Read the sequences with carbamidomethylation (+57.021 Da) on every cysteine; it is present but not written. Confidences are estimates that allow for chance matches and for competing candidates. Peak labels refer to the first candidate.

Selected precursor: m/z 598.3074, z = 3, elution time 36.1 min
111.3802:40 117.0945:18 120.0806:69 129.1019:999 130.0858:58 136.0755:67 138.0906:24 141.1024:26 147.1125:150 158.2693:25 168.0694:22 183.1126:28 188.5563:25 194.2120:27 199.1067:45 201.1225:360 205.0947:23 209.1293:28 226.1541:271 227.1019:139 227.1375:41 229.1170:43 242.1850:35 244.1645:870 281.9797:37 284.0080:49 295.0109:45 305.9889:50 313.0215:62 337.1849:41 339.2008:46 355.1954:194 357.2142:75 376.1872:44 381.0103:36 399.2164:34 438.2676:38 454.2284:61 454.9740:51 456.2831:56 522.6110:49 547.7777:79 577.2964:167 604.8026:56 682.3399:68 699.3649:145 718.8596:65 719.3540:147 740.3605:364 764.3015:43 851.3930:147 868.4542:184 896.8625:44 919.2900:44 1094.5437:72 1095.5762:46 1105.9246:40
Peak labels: {"147.1125": "y1", "244.1645": "y2", "577.2964": "y5", "740.3605": "y6", "868.4542": "y7", "1094.5437": "y9", "547.7777": "y9++", "604.8026": "y10++", "718.8596": "y12++", "229.1170": "b2", "357.2142": "b3", "456.2831": "b4", "699.3649": "b6", "129.1019": "y1-H2O", "130.0858": "y1-NH3", "226.1541": "y2-H2O", "227.1375": "y2-NH3", "355.1954": "y3-H2O", "339.2008": "b3-H2O", "438.2676": "b4-H2O", "682.3399": "b6-NH3", "454.2284": "b8-H2O++", "201.1225": "a2", "199.1067": "internal PE-CO", "205.0947": "internal GF", "227.1019": "internal PE", "242.1850": "internal LK", "120.0806": "F immonium", "136.0755": "Y immonium"}
Proposed peptides:
- DLKVENPEKYGFEPK - 99%
Calculated monoisotopic mass: 1791.9043 Da
Intensity explained: 79%
Cleavages seen: 10 of 14
Source protein: Ubiquitin conjugation factor E4 B (UBE4B, O95155)
Position in protein: 1135-1149
Protein's organism: Homo sapiens
Neutral mass: 1791.900 Da

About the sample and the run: This one is from Homo sapiens. enzyme=trypsin. Fragmentation used: HCD.